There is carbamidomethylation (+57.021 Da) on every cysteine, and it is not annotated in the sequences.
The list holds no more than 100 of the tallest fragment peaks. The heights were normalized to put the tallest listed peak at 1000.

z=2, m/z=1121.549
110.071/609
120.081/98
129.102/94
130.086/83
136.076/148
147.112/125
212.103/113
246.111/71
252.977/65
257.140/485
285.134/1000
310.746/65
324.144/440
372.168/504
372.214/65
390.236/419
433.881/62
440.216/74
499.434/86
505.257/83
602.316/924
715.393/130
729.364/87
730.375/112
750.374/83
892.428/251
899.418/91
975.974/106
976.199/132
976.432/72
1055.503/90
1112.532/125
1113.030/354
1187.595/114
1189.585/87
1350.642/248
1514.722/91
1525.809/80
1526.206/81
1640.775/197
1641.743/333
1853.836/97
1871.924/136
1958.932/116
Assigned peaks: y1 (147.112), y4 (390.236), y5 (505.257), y6 (602.316), y7 (715.393), y11 (1187.595), y12 (1350.642), b2 (285.134), b3 (372.168), b6 (729.364), b7 (892.428), b8 (1055.503), b13 (1640.775), y1-H2O (129.102), y1-NH3 (130.086), a2 (257.140), p-H2O 2+ (1112.532), p-NH3 2+ (1113.030), internal LYY (440.216), Imm-H (110.071), Imm-F (120.081), Imm-Y (136.076)
Assignment: HFSPFLYYQSQELPN(deam)GSVK
Chance of being right: 0.99
Modified residues: deamidation on N15
Elemental formula: C105H148N24O31
Bond coverage: 10 of 18
Neutral mass: 2241.083 Da
Stretches of unproven order: H1-F2, P4-L6, Q9-E12, G16-V18

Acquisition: Sample origin: Homo sapiens. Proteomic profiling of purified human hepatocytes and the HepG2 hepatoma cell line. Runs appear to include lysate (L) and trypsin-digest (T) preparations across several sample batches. Sample details: method: Q Exactive, LC-MS/MS. The peptide ions were fragmented by HCD.